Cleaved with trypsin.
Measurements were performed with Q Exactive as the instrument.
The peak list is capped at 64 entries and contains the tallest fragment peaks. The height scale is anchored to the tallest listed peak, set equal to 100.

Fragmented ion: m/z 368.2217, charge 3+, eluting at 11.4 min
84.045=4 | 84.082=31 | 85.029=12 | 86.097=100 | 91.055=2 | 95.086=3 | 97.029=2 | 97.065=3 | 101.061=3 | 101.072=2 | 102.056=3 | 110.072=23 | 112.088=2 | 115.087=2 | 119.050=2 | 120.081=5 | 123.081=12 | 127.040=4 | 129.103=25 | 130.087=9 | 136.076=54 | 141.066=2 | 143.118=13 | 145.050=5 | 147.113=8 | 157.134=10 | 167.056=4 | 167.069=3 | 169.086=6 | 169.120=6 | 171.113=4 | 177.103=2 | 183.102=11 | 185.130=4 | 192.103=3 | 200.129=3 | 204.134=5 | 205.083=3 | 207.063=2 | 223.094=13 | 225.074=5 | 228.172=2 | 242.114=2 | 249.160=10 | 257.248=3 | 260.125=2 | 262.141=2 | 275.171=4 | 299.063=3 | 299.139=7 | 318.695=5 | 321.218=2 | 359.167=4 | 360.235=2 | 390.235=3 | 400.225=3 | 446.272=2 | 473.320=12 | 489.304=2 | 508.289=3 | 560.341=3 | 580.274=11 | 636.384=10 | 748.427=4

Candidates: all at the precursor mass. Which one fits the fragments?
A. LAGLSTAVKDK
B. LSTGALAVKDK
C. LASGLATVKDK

The peptide is LAGLSTAVKDK (A). The matched b and y ions number 7 for A, 5 for B and 5 for C.

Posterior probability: 99%
Explained peaks: Imm-K-17 = 84.08, Imm-L/I = 86.10, y1-18 = 129.10, y1-17 = 130.09, y1 = 147.11, a2 = 157.13, b2 = 185.13, internal-STA-18 = 242.11, internal-STA = 260.13, y2 = 262.14, y3 = 390.24, y4 = 489.30, y5 = 560.34, y7 = 748.43